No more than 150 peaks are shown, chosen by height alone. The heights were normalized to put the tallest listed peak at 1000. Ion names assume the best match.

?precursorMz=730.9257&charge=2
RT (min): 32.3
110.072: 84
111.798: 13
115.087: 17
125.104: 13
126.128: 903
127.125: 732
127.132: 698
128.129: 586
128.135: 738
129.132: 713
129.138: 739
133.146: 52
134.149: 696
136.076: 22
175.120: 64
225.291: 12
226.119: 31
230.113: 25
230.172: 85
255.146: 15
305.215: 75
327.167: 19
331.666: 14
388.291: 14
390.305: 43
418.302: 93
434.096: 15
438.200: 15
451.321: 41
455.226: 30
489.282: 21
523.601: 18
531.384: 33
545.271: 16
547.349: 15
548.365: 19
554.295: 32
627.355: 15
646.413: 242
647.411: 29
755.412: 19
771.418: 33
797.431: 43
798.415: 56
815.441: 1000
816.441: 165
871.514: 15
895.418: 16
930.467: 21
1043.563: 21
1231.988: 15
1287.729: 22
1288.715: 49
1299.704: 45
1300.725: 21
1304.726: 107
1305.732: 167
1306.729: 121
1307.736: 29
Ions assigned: y1 (175.120), y4 (489.282), y7 (815.441), y8 (930.467), y9 (1043.563), b1 (418.302), b2 (531.384), b3 (646.413), b5 (871.514), y7-H2O (797.431), y7-NH3 (798.415), a1 (390.305), int(PQ) (226.119), int(QT) (230.113), int(PQT) (327.167), int(PQTQ) (455.226), int(PQTQV) (554.295), intact tag (305.215), tag reporter (126.128), tag reporter (127.125), tag reporter (127.132), tag reporter (128.129), tag reporter (128.135), tag reporter (129.132), tag reporter (129.138), tag reporter (133.146), tag reporter (134.149), b3 13C (647.411), y7 13C (816.441)
Call: (+304.21)-LIDPQTQVSR
Assignment confidence: almost certain, 99%
Modified residues: a TMTpro tag on the N-terminus; Molecular formula: C57[13C]7H110N16[15N]2O20; Intensity explained: 88%; Cleavages seen: 6 of 9; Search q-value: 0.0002; Organism: Mus musculus; Stretches of unproven order: P4-Q5, Q7-S9

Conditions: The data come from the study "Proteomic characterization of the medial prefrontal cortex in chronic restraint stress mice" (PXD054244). Taxon: Mus musculus. Sample details: material: medial prefrontal cortex. Protein digestion was performed with trypsin. MS/MS acquired on Orbitrap Fusion Lumos.